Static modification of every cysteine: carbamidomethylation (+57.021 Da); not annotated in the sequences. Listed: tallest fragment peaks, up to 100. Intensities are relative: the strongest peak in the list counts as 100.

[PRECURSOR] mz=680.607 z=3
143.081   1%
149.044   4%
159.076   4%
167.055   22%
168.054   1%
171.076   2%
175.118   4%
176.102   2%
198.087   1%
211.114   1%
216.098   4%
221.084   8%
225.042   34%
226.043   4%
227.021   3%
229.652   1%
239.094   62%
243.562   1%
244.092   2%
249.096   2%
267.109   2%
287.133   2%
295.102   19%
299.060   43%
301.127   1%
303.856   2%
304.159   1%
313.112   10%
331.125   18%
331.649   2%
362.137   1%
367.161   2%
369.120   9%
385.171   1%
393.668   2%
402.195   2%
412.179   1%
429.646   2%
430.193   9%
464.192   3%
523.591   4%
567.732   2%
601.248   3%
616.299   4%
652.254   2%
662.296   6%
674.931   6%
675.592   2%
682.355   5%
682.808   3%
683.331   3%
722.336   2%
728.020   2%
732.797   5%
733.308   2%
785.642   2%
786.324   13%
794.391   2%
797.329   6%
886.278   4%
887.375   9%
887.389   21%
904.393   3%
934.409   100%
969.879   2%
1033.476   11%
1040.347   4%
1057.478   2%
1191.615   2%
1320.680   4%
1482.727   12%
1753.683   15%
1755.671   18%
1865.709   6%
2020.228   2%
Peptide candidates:
#1 TGQCECQPGITGQHCER + a sodium ion in place of a proton (+21.982 Da) (site open) - fairly confident, 90%
Source protein: Laminin subunit gamma-1 (LAMC1, P11047) | Position in protein: 951-967 | Protein's organism: Homo sapiens | Neutral mass: 2038.799 Da
Annotation: b2 at 159.076 | y1 at 175.118 | b3 at 287.133 | y4++ at 301.127 | y2 at 304.159 | y6++ at 393.668 | y3 at 464.192 | y4 at 601.248 | prec-NH3+++ at 674.931 | y6 at 786.324 | y13++ at 797.329 | b7 at 886.278 | y7 at 887.375 | y16++ at 969.879 | b9 at 1040.347 | y9 at 1057.478 | y14 at 1753.683 | b16 at 1865.709

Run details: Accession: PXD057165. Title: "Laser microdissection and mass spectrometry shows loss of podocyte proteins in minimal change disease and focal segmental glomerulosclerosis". Organism(s): Homo sapiens. FFPE kidney sections on PEN slides, deparaffinized; glomeruli laser-microdissected; proteins extracted by heating at 98°C in Tris/zwittergent, reduced with TCEP, alkylated with iodoacetamide, digested with trypsin/LysC; label-free LC-MS/MS on Q Exactive. Experimental condition: material: kidney glomeruli (laser-microdissected, FFPE biopsy); clinical group: membranous nephropathy. Enzyme used for proteolysis: trypsin. Spectra were acquired on Q Exactive.